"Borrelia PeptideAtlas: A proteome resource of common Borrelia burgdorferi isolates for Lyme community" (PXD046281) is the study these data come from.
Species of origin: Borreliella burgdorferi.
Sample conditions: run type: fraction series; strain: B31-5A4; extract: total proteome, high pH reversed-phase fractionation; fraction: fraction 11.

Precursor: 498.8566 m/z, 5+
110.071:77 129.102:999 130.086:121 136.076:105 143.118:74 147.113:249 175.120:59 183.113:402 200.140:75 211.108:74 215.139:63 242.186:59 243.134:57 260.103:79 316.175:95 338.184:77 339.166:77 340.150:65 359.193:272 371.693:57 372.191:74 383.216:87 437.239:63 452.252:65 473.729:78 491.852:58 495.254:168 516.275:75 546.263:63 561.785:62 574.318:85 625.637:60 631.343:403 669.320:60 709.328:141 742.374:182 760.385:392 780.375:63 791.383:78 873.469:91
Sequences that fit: no peptide assigned
Neutral mass: 2489.247 Da